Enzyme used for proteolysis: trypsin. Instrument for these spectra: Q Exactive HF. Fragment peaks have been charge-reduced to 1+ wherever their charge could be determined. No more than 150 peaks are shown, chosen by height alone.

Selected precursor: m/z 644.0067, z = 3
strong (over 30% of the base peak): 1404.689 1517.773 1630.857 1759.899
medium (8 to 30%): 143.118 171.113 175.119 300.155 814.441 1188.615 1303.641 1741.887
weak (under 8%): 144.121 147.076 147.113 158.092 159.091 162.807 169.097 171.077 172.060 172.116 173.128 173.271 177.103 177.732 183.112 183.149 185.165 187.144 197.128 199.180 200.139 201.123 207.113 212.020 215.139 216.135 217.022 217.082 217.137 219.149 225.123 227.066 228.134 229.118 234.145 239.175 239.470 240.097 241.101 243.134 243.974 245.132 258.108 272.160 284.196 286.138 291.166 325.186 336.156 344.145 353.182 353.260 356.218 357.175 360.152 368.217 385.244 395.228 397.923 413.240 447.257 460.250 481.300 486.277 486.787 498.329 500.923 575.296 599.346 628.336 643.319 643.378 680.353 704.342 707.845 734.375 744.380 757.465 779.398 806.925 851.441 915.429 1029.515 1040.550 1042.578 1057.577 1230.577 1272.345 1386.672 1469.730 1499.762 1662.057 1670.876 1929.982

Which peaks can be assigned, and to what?
175.119: y1
814.441: y7
1057.577: y9
1188.615: y10
1303.641: y11
1404.689: y12
1517.773: y13
1630.857: y14
1759.899: y15
171.113: b2
300.155: b3
413.240: b4
158.092: y1-NH3
360.152: y3-NH3
1040.550: y9-NH3
1386.672: y12-H2O
1499.762: y13-H2O
806.925: y14-H2O^2
1741.887: y15-H2O
395.228: b4-H2O
143.118: a2
272.160: a3
385.244: a4
173.128: internal-LS-CO
183.112: internal-LS-H2O
187.144: internal-LT-CO
197.128: internal-PV
200.139: internal-VQ-CO
201.123: internal-LS
215.139: internal-LT
217.082: internal-TD
225.123: internal-LE-H2O
228.134: internal-VQ
243.134: internal-LE
325.186: internal-PVQ
356.218: internal-LEI
144.121: a2+i
172.116: b2+i

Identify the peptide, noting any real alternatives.
GLEILTDMSRPVQLSDR
Confidence: 99%
Runners-up: -

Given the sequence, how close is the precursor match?
The computed m/z is 644.0069; the error is therefore -0.4 ppm.